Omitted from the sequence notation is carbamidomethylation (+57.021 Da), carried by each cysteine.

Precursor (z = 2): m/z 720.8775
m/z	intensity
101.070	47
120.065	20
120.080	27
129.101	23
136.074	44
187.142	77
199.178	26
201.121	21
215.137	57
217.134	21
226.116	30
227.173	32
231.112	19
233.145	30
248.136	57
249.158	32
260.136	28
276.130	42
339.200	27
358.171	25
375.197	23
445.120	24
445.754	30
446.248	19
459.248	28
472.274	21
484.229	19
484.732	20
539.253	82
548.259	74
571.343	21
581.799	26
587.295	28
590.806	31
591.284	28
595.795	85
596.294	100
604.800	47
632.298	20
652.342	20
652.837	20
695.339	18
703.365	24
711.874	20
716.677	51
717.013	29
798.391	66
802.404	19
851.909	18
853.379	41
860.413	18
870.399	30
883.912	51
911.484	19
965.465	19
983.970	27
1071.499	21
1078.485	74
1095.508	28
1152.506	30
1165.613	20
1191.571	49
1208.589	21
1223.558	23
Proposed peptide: QFVEQHTPQLLT (secure, 99%)
Elemental formula: C65H101N17O20
Calculated mass: 1439.7409 Da
Bonds covered: 8 of 11
Protein: Pulmonary surfactant-associated protein B (SFTPB, P07988)
Protein positions: 337-348
Protein's organism: Homo sapiens
Measured neutral mass: 1439.740 Da
Peaks accounted for:
- y1, 120.07
- y2, 233.15
- y5, 571.34
- y10, 1165.61
- b2, 276.13
- b3, 375.20
- b5, 632.30
- b7, 870.40
- b8++, 484.23
- b9, 1095.51
- b9++, 548.26
- b10, 1208.59
- b10++, 604.80
- y2-H2O, 215.14
- b3-NH3, 358.17
- b7-NH3, 853.38
- b9-NH3, 1078.49
- b9-H2O++, 539.25
- b10-NH3, 1191.57
- b10-H2O++, 595.80
- b10-NH3++, 596.29
- b11-H2O++, 652.34
- b11-NH3++, 652.84
- a1, 101.07
- a2, 248.14
- precursor-H2O++, 711.87
- int LL-CO, 199.18
- int PQ, 226.12
- int LL, 227.17
- int PQL, 339.20
- immonium F, 120.08
- b8++ iso1, 484.73

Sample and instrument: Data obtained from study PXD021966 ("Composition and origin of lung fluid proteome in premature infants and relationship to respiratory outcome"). The sample comes from Homo sapiens. Sample details: material: tracheal aspirate; clinical group: intubated premature infant with lung injury. Proteins were digested with trypsin. MS instrument: Q Exactive | fragmentation: HCD.